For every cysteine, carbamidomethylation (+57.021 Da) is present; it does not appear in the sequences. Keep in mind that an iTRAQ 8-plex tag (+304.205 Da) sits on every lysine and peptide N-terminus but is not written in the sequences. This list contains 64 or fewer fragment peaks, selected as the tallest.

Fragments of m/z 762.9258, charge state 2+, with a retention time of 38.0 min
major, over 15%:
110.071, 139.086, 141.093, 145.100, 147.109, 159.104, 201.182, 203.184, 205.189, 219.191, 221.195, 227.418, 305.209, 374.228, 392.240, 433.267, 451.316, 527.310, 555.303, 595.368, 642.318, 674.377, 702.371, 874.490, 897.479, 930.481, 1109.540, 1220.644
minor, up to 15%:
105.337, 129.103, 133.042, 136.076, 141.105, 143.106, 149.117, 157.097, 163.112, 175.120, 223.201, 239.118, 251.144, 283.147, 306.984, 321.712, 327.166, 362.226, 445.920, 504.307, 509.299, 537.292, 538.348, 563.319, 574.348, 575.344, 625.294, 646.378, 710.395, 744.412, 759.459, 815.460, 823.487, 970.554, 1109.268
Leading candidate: SYFLN[Deamidated]GSK
P(correct): 99%
Mods: deamidation on N5; Calculated mass: 1523.8445 Da; Explained intensity: 29%; Bonds covered: 7 of 7; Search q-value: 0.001; Protein: Glutaryl-CoA dehydrogenase, mitochondrial (GCDH, A0A452DW19); Precursor neutral mass: 1523.837 Da
Peak labels: 392.24 = b1, 702.37 = b3, 595.37 = y3, 555.30 = b2, 674.38 = a3, 451.32 = y1, 305.21 = tag ion, 527.31 = a2, 930.48 = b5, 823.49 = y5, 815.46 = b4, 710.40 = y4, 537.29 = b2-H2O, 538.35 = y2, 136.08 = immonium Y, 970.55 = y6

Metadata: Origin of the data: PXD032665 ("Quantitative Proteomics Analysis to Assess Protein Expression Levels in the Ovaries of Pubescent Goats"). The analysed material came from Capra hircus. Protein cleavage by trypsin. The mass spectrometer used for acquisition was Q Exactive HF.